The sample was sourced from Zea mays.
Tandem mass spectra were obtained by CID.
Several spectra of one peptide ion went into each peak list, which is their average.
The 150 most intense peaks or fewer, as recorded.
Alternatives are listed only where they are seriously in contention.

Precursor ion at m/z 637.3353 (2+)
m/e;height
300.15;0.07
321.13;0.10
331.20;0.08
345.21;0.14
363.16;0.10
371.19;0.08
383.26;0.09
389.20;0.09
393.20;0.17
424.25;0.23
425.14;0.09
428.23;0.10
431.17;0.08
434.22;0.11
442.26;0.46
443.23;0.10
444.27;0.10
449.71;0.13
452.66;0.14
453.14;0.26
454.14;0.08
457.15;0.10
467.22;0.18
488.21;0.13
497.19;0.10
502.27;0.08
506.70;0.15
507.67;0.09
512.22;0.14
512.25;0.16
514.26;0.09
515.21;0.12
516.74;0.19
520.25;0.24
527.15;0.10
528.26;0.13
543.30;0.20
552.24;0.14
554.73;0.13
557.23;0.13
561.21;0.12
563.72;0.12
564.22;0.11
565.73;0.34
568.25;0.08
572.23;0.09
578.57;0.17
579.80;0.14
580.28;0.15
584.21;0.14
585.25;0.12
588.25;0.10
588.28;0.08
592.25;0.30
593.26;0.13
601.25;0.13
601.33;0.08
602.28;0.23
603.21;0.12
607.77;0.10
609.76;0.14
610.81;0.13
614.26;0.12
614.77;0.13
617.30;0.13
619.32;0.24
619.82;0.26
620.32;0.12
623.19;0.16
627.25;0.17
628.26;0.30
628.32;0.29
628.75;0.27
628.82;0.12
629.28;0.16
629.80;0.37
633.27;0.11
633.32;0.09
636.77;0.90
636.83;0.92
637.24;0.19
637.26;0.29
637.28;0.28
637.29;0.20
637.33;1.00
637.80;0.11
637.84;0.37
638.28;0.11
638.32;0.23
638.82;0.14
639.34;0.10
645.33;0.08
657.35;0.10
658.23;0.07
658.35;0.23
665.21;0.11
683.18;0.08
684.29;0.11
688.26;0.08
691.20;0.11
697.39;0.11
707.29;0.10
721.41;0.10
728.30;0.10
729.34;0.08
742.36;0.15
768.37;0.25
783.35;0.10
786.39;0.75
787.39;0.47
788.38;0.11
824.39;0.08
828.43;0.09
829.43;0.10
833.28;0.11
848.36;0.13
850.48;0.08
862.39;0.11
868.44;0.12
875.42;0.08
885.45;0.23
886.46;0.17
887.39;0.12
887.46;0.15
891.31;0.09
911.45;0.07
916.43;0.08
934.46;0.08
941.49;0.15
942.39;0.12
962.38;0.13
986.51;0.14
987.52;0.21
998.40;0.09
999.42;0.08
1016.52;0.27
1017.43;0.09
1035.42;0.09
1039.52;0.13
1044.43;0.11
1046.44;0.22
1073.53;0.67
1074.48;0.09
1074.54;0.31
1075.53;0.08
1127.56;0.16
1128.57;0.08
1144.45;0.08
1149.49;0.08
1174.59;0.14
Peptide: VTSTVENTPPTK (confident)
Molecular formula: C54H92N14O21 | Cleavages seen: 10 of 11
Ion assignments: 345.21 is y3+; 442.26 is y4+; 543.30 is y5+; 657.35 is y6+; 786.39 is y7+; 885.45 is y8+; 443.23 is y8++; 986.51 is y9+; 1073.53 is y10+; 1174.59 is y11+; 389.20 is b4+; 617.30 is b6+; 1127.56 is b11+; 424.25 is y4-H2O+; 639.34 is y6-H2O+; 768.37 is y7-H2O+; 868.44 is y8-NH3+; 434.22 is y8-H2O++; 528.26 is y10-H2O++; 371.19 is b4-H2O+; 911.45 is b9-H2O+; 628.32 is precursor-H2O++; 637.33 is precursor++; 628.82 is precursor-H2O++ M+1; 637.84 is precursor++ M+1; 787.39 is y7+ M+1; 788.38 is y7+ M+2; 886.46 is y8+ M+1; 887.46 is y8+ M+2; 1074.54 is y10+ M+1; 1075.53 is y10+ M+2; 1128.57 is b11+ M+1